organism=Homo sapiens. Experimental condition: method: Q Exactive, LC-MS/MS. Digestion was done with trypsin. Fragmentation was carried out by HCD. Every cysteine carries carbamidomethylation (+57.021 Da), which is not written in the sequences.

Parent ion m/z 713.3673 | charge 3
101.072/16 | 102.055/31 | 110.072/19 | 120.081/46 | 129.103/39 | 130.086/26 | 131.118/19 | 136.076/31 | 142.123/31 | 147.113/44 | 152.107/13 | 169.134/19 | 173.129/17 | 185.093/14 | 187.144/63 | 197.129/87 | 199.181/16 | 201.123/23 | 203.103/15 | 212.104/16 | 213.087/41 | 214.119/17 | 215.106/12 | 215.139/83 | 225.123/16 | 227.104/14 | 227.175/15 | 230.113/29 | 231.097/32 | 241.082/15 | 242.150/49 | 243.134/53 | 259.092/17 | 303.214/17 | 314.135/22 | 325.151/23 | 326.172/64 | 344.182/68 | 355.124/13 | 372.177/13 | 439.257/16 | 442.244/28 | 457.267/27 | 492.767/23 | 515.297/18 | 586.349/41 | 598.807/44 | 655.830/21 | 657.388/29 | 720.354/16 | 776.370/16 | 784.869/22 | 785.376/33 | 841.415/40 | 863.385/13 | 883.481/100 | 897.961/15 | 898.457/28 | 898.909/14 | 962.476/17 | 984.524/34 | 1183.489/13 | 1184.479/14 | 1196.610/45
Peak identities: 147.113 is y1, 586.349 is y4, 657.388 is y5, 883.481 is y7, 442.244 is y7^2+, 984.524 is y8, 492.767 is y8^2+, 1196.610 is y10, 598.807 is y10^2+, 655.830 is y11^2+, 720.354 is y12^2+, 784.869 is y13^2+, 841.415 is y14^2+, 897.961 is y15^2+, 962.476 is y16^2+, 215.139 is b2, 344.182 is b3, 457.267 is b4, 129.103 is y1-18, 130.086 is y1-17, 197.129 is b2-18, 326.172 is b3-18, 439.257 is b4-18, 187.144 is a2, 185.093 is int(PD-28), 199.181 is int(LL-28), 203.103 is int(TE-28), 212.104 is int(NP), 213.087 is int(PD), 225.123 is int(EL-18), 227.104 is int(PE), 227.175 is int(LL), 231.097 is int(TE), 241.082 is int(EE-18), 243.134 is int(EL), 259.092 is int(EE), 314.135 is int(PDT), 372.177 is int(LEE), 102.055 is immonium E, 785.376 is y13^2+ isotope, 898.457 is y15^2+ isotope
Potential peptides:
1. LTELLEENPDTPEAPRWK, confident
Precursor error: +5.1 ppm
Cleavages seen: 12 of 17
From protein: Dystonin (DST, Q03001)
Protein positions: 4579-4596
Neutral mass: 2137.080 Da
Order taken from the database: L1-T2, P9-D10, P12-E13, P15-W17